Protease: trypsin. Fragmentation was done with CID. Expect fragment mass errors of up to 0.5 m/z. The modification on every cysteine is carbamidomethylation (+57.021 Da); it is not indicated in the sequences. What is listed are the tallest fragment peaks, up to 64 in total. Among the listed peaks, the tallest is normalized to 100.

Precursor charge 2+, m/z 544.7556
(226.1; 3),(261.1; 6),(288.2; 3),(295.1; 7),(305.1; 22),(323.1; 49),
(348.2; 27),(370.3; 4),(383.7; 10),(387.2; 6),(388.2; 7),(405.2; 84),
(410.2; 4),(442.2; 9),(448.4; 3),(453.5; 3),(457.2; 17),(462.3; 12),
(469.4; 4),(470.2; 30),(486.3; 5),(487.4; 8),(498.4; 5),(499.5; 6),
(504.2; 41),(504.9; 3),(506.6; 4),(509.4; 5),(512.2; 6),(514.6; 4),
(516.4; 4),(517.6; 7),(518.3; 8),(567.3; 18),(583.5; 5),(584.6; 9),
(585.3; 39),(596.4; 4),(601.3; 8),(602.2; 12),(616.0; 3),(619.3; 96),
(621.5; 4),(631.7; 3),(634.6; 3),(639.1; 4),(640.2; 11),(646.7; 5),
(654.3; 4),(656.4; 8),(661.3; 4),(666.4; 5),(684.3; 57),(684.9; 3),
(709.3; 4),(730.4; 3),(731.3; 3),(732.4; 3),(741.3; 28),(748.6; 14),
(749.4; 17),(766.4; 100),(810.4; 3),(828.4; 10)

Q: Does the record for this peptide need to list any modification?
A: Yes; formylation on the N-terminus.

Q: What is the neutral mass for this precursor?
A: A neutral mass of 1087.497 Da follows from (m/z − 1.00728) × 2.

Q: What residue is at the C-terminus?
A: Lysine, i.e. K.

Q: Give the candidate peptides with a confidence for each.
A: (fo)-FFFDVGSNK
P(correct): 0.90

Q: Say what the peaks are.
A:
261.1	y2
295.1	a2
305.1	b2-H2O
323.1	b2
348.2	y3
383.7	y7^2
387.2	y4-H2O
388.2	y4-NH3
405.2	y4
442.2	a3
457.2	y8^2
470.2	b3
486.3	y5-H2O
504.2	y5
567.3	b4-H2O
585.3	b4
601.3	y6-H2O
602.2	y6-NH3
619.3	y6
684.3	b5
741.3	b6
749.4	y7-NH3
766.4	y7
810.4	b7-H2O
828.4	b7

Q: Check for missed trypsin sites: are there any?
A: No, none.

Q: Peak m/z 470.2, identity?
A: Assignment for m/z 470.2: b3, i.e. the first 3 residues (FFF), charge 1+.